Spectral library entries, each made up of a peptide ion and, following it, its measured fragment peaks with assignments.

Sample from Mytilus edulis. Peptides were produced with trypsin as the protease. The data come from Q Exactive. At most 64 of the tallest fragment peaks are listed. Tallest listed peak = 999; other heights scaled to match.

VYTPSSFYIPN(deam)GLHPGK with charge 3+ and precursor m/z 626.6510
136.075 (rel. int. 970) "imm. Y"
147.112 (rel. int. 63) "y1"
162.102 (rel. int. 67)
171.112 (rel. int. 73) "internal GL"
175.118 (rel. int. 86)
185.091 (rel. int. 73) "internal PS"
186.123 (rel. int. 74) "y2-18"
204.134 (rel. int. 131) "y2"
221.128 (rel. int. 98)
235.118 (rel. int. 70) "internal HP"
235.142 (rel. int. 401) "a2"
249.159 (rel. int. 186) "internal YI-28"
254.112 (rel. int. 128) "internal PSS-18"
263.138 (rel. int. 175) "b2"
265.116 (rel. int. 93) "internal YT"
272.123 (rel. int. 61) "internal PSS"
277.153 (rel. int. 71) "internal YI"
301.185 (rel. int. 372) "y3"
308.171 (rel. int. 83) "internal GLH"
311.137 (rel. int. 67) "internal FY"
355.197 (rel. int. 76)
391.198 (rel. int. 64)
395.201 (rel. int. 70)
398.169 (rel. int. 61) "internal SFY"
401.178 (rel. int. 90)
410.718 (rel. int. 197) "y8^2"
419.188 (rel. int. 102) "internal PSSF"
420.237 (rel. int. 92) "y4-18"
423.197 (rel. int. 122) "internal N(deam)GLH"
438.244 (rel. int. 105) "y4"
474.243 (rel. int. 75)
492.253 (rel. int. 270)
502.233 (rel. int. 168)
520.249 (rel. int. 649) "internal PN(deam)GLH"
554.258 (rel. int. 115)
582.253 (rel. int. 113) "internal PSSFY"
586.317 (rel. int. 205)
599.293 (rel. int. 101)
608.350 (rel. int. 226) "y6"
617.297 (rel. int. 59) "b6-18"
660.347 (rel. int. 73)
665.290 (rel. int. 112)
675.364 (rel. int. 70)
683.302 (rel. int. 77)
692.336 (rel. int. 78)
712.378 (rel. int. 74)
723.376 (rel. int. 317) "y7"
746.350 (rel. int. 76)
764.360 (rel. int. 154) "b7-18"
782.370 (rel. int. 57) "b7"
794.387 (rel. int. 204)
796.386 (rel. int. 64)
802.418 (rel. int. 183)
820.428 (rel. int. 999) "y8"
826.386 (rel. int. 126)
842.910 (rel. int. 215)
874.912 (rel. int. 82)
875.423 (rel. int. 131)
913.416 (rel. int. 74)
927.417 (rel. int. 132) "b8-18"
976.489 (rel. int. 284)
1006.495 (rel. int. 70)
1081.502 (rel. int. 102)
1096.572 (rel. int. 67) "y10"
Confidence: 99%

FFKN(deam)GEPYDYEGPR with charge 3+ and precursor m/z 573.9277
120.081 (rel. int. 612) "imm. F"
129.102 (rel. int. 230)
131.081 (rel. int. 123)
136.075 (rel. int. 284) "imm. Y"
147.112 (rel. int. 54)
158.092 (rel. int. 112) "y1-17"
159.076 (rel. int. 83)
175.119 (rel. int. 97) "y1"
186.087 (rel. int. 60)
213.087 (rel. int. 38)
233.128 (rel. int. 176)
251.102 (rel. int. 122) "internal YD-28"
255.144 (rel. int. 113) "y2-17"
261.122 (rel. int. 83) "b4-17^2"
265.117 (rel. int. 39)
267.148 (rel. int. 246) "a2"
273.119 (rel. int. 116)
276.170 (rel. int. 68) "internal FK"
279.097 (rel. int. 45) "internal YD"
295.142 (rel. int. 54) "b2"
302.099 (rel. int. 69) "internal N(deam)GE"
312.166 (rel. int. 150) "y3-17"
329.192 (rel. int. 565) "y3"
332.160 (rel. int. 114)
344.155 (rel. int. 47)
359.264 (rel. int. 55)
376.150 (rel. int. 201) "internal PYD"
399.149 (rel. int. 56) "internal N(deam)GEP"
402.195 (rel. int. 40)
402.254 (rel. int. 95)
411.193 (rel. int. 38) "b7^2"
412.182 (rel. int. 59)
417.248 (rel. int. 44)
423.240 (rel. int. 37) "b3"
430.191 (rel. int. 310) "internal KN(deam)GE"
440.224 (rel. int. 52) "y4-18"
445.244 (rel. int. 134)
458.236 (rel. int. 358) "y4"
498.724 (rel. int. 79) "y8^2"
527.245 (rel. int. 182)
530.331 (rel. int. 59)
543.385 (rel. int. 49)
558.327 (rel. int. 135)
577.264 (rel. int. 72)
604.273 (rel. int. 41) "y5-17"
621.297 (rel. int. 694) "y5"
657.393 (rel. int. 47)
674.313 (rel. int. 147)
706.316 (rel. int. 38) "b6-18"
706.446 (rel. int. 55)
718.313 (rel. int. 66) "y6-18"
719.298 (rel. int. 60) "y6-17"
724.327 (rel. int. 211) "b6"
736.324 (rel. int. 999) "y6"
803.502 (rel. int. 393)
805.347 (rel. int. 82)
874.537 (rel. int. 55)
881.383 (rel. int. 37) "y7-18"
899.388 (rel. int. 370) "y7"
988.581 (rel. int. 54)
996.441 (rel. int. 157) "y8"
1099.470 (rel. int. 59) "b9"
1182.493 (rel. int. 44) "y10"
1297.536 (rel. int. 45) "y11"
Confidence: 98%

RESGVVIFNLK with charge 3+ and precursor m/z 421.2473
102.055 (rel. int. 174) "imm. E"
110.071 (rel. int. 270)
112.087 (rel. int. 49) "imm. R-17"
120.081 (rel. int. 664) "imm. F"
129.102 (rel. int. 636) "y1-18"
130.086 (rel. int. 337) "y1-17"
136.075 (rel. int. 674)
141.102 (rel. int. 44)
143.117 (rel. int. 115)
147.112 (rel. int. 541) "y1"
157.133 (rel. int. 316)
159.091 (rel. int. 72)
173.128 (rel. int. 121)
175.118 (rel. int. 196)
183.112 (rel. int. 86)
185.128 (rel. int. 214)
185.164 (rel. int. 50)
187.143 (rel. int. 148)
191.613 (rel. int. 48)
199.180 (rel. int. 128)
200.139 (rel. int. 138)
200.618 (rel. int. 44)
201.123 (rel. int. 124)
207.112 (rel. int. 94)
227.642 (rel. int. 202)
233.163 (rel. int. 89)
235.106 (rel. int. 179)
249.159 (rel. int. 45)
251.142 (rel. int. 134)
256.133 (rel. int. 84) "b5-18^2"
260.196 (rel. int. 179) "y2"
261.159 (rel. int. 123) "y4^2"
262.117 (rel. int. 360)
291.671 (rel. int. 118)
292.165 (rel. int. 117)
300.676 (rel. int. 999)
306.144 (rel. int. 224)
310.176 (rel. int. 336)
314.674 (rel. int. 44) "b6^2"
328.150 (rel. int. 72)
348.191 (rel. int. 110)
357.217 (rel. int. 373)
359.191 (rel. int. 91)
374.243 (rel. int. 155) "y3"
375.202 (rel. int. 239) "internal IFN"
400.228 (rel. int. 279)
419.228 (rel. int. 120)
423.261 (rel. int. 140)
456.245 (rel. int. 272)
501.277 (rel. int. 127) "a5"
511.259 (rel. int. 101) "b5-18"
521.307 (rel. int. 470) "y4"
529.271 (rel. int. 415) "b5"
586.319 (rel. int. 95)
600.339 (rel. int. 145)
605.320 (rel. int. 93)
616.333 (rel. int. 93)
628.336 (rel. int. 186) "b6"
629.332 (rel. int. 50)
634.390 (rel. int. 332) "y5"
657.358 (rel. int. 316)
727.394 (rel. int. 100)
728.394 (rel. int. 545)
741.416 (rel. int. 75)
Confidence: 99%